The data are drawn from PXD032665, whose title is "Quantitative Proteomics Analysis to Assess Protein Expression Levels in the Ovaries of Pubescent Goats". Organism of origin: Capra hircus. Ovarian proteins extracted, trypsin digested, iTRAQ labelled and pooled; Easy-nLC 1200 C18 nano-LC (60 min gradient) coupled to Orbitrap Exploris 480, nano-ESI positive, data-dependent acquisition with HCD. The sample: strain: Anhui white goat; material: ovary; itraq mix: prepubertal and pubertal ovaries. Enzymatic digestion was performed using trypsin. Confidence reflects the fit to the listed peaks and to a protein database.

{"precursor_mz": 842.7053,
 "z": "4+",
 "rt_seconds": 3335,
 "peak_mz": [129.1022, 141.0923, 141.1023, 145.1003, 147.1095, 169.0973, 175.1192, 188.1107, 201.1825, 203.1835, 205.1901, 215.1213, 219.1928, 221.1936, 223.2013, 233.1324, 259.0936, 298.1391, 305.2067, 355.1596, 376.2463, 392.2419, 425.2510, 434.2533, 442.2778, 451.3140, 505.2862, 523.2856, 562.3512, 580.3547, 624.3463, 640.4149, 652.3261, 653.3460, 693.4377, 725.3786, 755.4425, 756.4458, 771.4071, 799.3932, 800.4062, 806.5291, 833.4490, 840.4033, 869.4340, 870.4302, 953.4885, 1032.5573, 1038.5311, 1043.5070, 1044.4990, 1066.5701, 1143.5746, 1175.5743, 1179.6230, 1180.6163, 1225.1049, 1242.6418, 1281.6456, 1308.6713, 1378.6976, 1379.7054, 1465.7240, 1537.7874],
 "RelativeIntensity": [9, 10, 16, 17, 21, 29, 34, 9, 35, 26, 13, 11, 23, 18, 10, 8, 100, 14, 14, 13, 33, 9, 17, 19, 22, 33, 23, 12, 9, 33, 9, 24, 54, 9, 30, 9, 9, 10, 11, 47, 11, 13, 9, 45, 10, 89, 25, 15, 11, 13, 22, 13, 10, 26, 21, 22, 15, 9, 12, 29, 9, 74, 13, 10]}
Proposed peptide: [iTRAQ8plex]-SMEFAPAEGAGTQDASRPLEVLLLEK[iTRAQ8plex] - 0.90
PTMs: an iTRAQ 8-plex tag on the N-terminus and an iTRAQ 8-plex tag on K26
Calculated mass: 3366.7955 Da
Precursor mass error: -1.0 ppm
Matched intensity: 31%
Backbone bonds with an ion: 12 of 25
Neutral mass: 3366.792 Da
What each peak is: 451.3140 y1 +K[iTRAQ8plex]; 580.3547 y2 +E; 693.4377 y3 +L; 806.5291 y4 +L; 833.4490 y21 3+; 392.2419 b1 +[iTRAQ8plex]-S; 523.2856 b2 +M; 652.3261 b3 +E; 799.3932 b4 +F; 870.4302 b5 +A; 1038.5311 b7 +PA; 1175.5743 b20 2+; 1225.1049 b21 2+ +V; 1281.6456 b22 2+ +L; 562.3512 y2-H2O; 298.1391 int PAE; 355.1596 int PAEG